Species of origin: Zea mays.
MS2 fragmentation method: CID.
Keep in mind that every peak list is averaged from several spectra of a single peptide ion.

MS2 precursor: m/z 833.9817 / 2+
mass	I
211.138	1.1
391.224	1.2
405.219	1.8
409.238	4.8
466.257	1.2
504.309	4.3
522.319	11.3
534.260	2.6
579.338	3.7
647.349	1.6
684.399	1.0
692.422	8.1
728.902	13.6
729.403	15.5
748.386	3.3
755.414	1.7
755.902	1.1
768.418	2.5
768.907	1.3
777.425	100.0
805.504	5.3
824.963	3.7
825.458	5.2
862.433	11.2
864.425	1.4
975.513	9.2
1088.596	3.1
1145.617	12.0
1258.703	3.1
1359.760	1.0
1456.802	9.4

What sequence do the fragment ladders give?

The precursor appears at m/z 833.9817 with charge 2+; its neutral mass is 1665.949 Da.

y ladder as read from the C-terminus, with water plus a proton (19.018) as the base:
y ion 405.219: +386.201 = a gap, not read here
y ion 534.260: +129.041 = E
y ion 647.349: +113.089 = L/I
y ion 748.386: +101.037 = T
y ion 862.433: +114.047 = N
y ion 975.513: +113.080 = L/I
y ion 1088.596: +113.083 = L/I
y ion 1145.617: +57.021 = G
y ion 1258.703: +113.086 = L/I
y ion 1359.760: +101.057 = T
y ion 1456.802: +97.042 = P
Gap between the last y ion and the whole peptide (MH+): 210.15 = perhaps L/I + P (order unknown)

b ladder from the N-terminus, baseline proton = 1.007:
b2 211.138: +210.131 = perhaps L/I + P (order unknown)
b4 409.238: +198.100 = perhaps P + T (order unknown)
b5 522.319: +113.081 = L/I
b6 579.338: +57.019 = G
b7 692.422: +113.084 = L/I
b8 805.504: +113.082 = L/I

These steps get as far as [210.131]PTLGLLNTLE[386.201], leaving the gaps open. Each L may be isoleucine.

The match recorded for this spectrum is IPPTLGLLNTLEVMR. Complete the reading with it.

IP weighs 210.137, for the gap of 210.131.
VMR weighs 386.210, for the gap of 386.201.
Whole peptide: calculated 1665.949 Da, measured 1665.949.

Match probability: 99%
Fragment assignments: 405.219 [y3], 534.260 [y4], 647.349 [y5], 748.386 [y6], 862.433 [y7], 975.513 [y8], 1088.596 [y9], 1145.617 [y10], 1258.703 [y11], 1359.760 [y12], 1456.802 [y13], 728.902 [y13++], 777.425 [y14++], 211.138 [b2], 409.238 [b4], 522.319 [b5], 579.338 [b6], 692.422 [b7], 805.504 [b8], 768.418 [y14-H2O++], 768.907 [y14-NH3++], 391.224 [b4-H2O], 504.309 [b5-H2O], 824.963 [p-H2O++], 825.458 [p-NH3++], 466.257 [PPTLG internal], 729.403 [y13++ M+1]